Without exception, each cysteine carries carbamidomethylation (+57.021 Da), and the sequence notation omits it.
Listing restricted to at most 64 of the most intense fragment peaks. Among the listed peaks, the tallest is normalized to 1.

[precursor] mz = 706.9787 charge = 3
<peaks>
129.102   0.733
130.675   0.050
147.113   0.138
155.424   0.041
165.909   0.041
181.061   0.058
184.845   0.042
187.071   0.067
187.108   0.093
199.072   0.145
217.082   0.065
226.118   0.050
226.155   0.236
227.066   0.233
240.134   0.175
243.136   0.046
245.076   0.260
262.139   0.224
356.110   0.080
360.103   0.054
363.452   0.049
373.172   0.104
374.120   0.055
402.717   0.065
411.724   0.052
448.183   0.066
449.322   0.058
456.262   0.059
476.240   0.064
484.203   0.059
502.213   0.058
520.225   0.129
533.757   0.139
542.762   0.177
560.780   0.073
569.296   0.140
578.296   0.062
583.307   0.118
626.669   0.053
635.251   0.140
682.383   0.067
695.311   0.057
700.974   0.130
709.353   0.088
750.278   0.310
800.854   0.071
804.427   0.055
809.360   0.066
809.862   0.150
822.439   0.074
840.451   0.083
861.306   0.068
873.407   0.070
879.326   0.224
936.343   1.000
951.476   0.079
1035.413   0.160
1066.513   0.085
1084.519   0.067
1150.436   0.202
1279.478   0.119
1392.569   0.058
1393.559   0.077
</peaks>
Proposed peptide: EDEKPKIEDVGEDDEEDK (99%)
PTMs: none
Formula: C86H135N21O41
Calculated mass: 2117.9124 Da
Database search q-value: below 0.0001
Source protein: Heat shock protein 83 (LOC113496266, A0A7E5VSK5)
Peaks accounted for:
147.11 y1+
262.14 y2+
520.23 y4+
635.25 y5+
750.28 y6+
879.33 y7+
936.34 y8+
1035.41 y9+
1150.44 y10+
1279.48 y11+
1392.57 y12+
809.36 y14++
873.41 y15++
245.08 b2+
374.12 b3+
502.21 b4+
840.45 b7+
1084.52 b9+
542.76 b9++
129.10 y1-H2O+
373.17 y3-H2O+
861.31 y7-H2O+
800.85 y14-NH3++
227.07 b2-H2O+
356.11 b3-H2O+
484.20 b4-H2O+
709.35 b6-H2O+
822.44 b7-H2O+
411.72 b7-H2O++
951.48 b8-H2O+
476.24 b8-H2O++
1066.51 b9-H2O+
533.76 b9-H2O++
217.08 a2+
700.97 prec-H2O+++
187.07 internal GE
226.16 internal KP
243.14 internal IE
360.10 internal EDD
583.31 internal PKIED

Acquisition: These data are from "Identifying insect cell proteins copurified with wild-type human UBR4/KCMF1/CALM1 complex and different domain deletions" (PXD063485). Organism(s): Trichoplusia ni. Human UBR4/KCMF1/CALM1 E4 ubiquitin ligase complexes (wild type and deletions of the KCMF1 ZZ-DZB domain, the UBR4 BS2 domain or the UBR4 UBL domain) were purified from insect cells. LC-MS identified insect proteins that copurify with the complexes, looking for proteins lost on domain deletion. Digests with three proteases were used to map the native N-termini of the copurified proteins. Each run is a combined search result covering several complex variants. The sample: strain: High Five cells; material: purified recombinant human UBR4/KCMF1/CALM1 complex with copurified insect proteins; extract: HisTrap affinity and size-exclusion purification. Digest: trypsin. Instrument and fragmentation method: Orbitrap Exploris 480, HCD.